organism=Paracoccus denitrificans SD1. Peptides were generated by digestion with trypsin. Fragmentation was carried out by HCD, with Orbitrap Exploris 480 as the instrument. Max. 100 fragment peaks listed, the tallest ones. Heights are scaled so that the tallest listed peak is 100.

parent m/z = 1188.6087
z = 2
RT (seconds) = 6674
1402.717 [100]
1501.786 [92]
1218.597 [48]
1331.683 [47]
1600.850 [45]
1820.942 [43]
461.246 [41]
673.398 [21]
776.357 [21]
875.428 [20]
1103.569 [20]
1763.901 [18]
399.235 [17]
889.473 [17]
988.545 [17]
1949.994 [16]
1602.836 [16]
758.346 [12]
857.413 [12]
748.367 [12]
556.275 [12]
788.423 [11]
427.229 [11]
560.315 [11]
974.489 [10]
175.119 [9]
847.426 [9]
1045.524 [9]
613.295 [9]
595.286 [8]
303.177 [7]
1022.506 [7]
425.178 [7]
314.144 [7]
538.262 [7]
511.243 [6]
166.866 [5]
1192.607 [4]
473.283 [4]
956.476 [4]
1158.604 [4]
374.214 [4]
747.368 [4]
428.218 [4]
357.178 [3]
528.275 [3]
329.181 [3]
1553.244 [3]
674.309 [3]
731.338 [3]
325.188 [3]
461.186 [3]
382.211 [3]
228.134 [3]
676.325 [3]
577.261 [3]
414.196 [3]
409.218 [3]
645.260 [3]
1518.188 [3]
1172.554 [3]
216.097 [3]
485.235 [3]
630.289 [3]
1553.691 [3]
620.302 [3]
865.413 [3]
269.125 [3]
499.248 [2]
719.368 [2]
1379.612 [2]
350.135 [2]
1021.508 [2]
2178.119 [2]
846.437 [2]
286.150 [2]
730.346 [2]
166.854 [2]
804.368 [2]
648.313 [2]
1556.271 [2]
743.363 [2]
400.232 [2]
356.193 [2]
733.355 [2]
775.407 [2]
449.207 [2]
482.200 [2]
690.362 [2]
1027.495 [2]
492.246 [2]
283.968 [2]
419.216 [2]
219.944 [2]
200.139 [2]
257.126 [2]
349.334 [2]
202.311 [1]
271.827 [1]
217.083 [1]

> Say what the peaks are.
- y1, 175.119
- y2, 303.177
- y3, 374.214
- y4, 461.246
- y5, 560.315
- y6, 673.398
- y7, 788.423
- y8, 889.473
- y9, 988.545
- y10, 1103.569
- y11, 1218.597
- y12, 1331.683
- y13, 1402.717
- y14, 1501.786
- y15, 1600.850
- y16, 1763.901
- y17, 1820.942
- y18, 1949.994
- b4, 257.126
- b5, 314.144
- b6, 427.229
- b7, 556.275
- b8, 613.295
- b9, 776.357
- b10, 875.428
- b11, 974.489
- b12, 1045.524
- b13, 1158.604
- y2-NH3, 286.150
- b6-H2O, 409.218
- b7-H2O, 538.262
- b8-H2O, 595.286
- b9-H2O, 758.346
- b10-H2O, 857.413
- b11-H2O, 956.476
- a6, 399.235
- a7, 528.275
- a9, 748.367
- a10, 847.426
- internal TD, 217.083
- internal GGL, 228.134
- internal EGY, 350.135
- internal GGLE, 357.178

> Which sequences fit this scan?
GAAGGLEGYVVALDDVTDLVSAQR
Reliability: very high

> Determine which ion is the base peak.
The identity of the m/z 1402.717 peak is y13: the last 13 residues (ALDDVTDLVSAQR), charge 1+.

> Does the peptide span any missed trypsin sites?
There are none.